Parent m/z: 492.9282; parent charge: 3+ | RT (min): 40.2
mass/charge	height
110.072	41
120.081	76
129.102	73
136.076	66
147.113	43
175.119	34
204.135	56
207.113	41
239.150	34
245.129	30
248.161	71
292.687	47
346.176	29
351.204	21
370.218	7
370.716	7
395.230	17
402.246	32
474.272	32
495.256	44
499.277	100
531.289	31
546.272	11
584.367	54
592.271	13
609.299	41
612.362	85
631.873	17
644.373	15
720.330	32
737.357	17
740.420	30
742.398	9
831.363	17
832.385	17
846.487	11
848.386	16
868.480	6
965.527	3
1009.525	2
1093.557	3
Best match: VRWGIQQNSGFGK
Assignment confidence: high
Formula: C66H101N21O18
Theoretical neutral mass: 1475.7633 Da
Precursor error: -0.4 ppm
Intensity explained: 56%
Bond coverage: 8 of 12
Measured neutral mass: 1475.763 Da
Identified fragments: 120.08 = b2-NH3++, 129.10 = y1-H2O+, 147.11 = y1+, 204.14 = y2+, 239.15 = b2-NH3+, 351.20 = y3+, 370.72 = b6++, 495.26 = y5+, 499.28 = b4+, 584.37 = a5+, 592.27 = y6-NH3+, 609.30 = y6+, 612.36 = b5+, 720.33 = y7-NH3+, 737.36 = y7+, 740.42 = b6+, 848.39 = y8-NH3+, 868.48 = b7+

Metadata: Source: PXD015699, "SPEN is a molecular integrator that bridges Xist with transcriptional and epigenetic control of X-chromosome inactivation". The sample was taken from Mus musculus. The peptides result from digestion with trypsin. Instrument: Q Exactive HF-X; fragmentation: HCD.